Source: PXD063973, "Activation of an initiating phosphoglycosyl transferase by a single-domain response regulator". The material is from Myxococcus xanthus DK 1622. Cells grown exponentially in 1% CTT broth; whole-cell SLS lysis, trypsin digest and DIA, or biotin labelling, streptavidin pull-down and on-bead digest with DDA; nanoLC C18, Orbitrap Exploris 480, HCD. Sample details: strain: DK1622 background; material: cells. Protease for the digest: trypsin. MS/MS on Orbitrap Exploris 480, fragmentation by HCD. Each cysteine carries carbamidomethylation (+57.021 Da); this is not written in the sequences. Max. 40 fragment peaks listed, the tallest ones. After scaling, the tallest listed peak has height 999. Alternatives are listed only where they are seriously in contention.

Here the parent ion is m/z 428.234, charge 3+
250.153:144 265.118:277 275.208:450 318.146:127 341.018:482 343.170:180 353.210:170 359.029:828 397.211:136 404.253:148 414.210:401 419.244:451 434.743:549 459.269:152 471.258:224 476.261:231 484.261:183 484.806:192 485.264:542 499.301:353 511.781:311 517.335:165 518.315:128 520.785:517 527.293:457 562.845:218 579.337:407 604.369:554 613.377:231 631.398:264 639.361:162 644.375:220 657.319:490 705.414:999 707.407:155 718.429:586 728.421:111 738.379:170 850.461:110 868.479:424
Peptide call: ELATYTSLEKK - very strong
Elemental formula: C57H95N13O20
Intensity explained: 43%
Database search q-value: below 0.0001
From protein: ATP-dependent helicase, DEAD/DEAH-box family (dedA, Q1D015)
Species: Myxococcus xanthus
Precursor neutral mass: 1281.680 Da
Residues the ladder does not order: E1-L2
Peak labels:
265.118,int. TY
275.208,y2
353.210,y6++
397.211,b4-H2O
404.253,y3
434.743,y7++
476.261,y8-H2O++
485.264,y8++
511.781,y9-H2O++
517.335,y4
520.785,y9++
604.369,y5
705.414,y6
850.461,y7-H2O
868.479,y7